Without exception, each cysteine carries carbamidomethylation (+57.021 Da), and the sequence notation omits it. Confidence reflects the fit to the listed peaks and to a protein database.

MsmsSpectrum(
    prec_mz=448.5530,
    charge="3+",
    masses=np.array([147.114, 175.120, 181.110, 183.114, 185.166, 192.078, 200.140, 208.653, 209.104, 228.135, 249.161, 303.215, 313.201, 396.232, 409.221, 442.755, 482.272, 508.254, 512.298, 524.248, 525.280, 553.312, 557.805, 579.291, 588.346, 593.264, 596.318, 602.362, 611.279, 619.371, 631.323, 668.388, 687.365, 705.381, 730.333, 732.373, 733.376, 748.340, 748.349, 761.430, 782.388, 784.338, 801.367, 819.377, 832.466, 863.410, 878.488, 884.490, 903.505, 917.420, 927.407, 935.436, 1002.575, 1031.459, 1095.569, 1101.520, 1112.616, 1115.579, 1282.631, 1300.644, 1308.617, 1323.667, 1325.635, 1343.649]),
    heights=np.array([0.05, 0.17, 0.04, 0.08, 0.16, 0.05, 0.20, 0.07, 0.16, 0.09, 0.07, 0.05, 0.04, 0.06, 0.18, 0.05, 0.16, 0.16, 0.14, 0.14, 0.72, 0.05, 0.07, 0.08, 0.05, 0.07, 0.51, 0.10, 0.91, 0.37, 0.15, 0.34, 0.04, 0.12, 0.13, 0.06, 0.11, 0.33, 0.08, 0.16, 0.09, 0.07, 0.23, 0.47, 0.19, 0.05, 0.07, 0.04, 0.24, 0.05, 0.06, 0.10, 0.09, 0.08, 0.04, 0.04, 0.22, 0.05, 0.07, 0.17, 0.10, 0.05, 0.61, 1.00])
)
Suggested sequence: [+43.0058]-RLPDAHSDYAR (confidence 90%)
Theoretical neutral mass: 1342.6378 Da
Mass error: -0.5 ppm
Share of listed intensity explained: 54%
Backbone bonds with an ion: 7 of 10
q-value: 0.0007
Protein match: RNA-binding protein 14 (RBM14, Q96PK6)
Residues: 637-647
Species: Homo sapiens
Precursor neutral mass: 1342.637 Da
Stretches of unproven order: R1-L2, P3-D4, Y9-A10
Identified fragments:
175.12 y1
181.11 int. AH-CO
209.10 int. AH
313.20 b2
409.22 y3
508.25 b4-NH3
524.25 y4
525.28 b4
579.29 b5-NH3
593.26 y5-H2O
596.32 b5
611.28 y5
705.38 a6
730.33 y6-H2O
733.38 b6
748.34 y6
801.37 y7-H2O
819.38 y7
917.42 b8-H2O
935.44 b8
1031.46 y9
1343.65 prec

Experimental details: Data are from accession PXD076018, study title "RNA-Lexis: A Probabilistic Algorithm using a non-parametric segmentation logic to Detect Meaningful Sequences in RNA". The material is from Homo sapiens. Proteins were cut into peptides with trypsin. Tandem mass spectra were obtained on Orbitrap Exploris 480. Note that fragments of known charge are reported as if singly charged.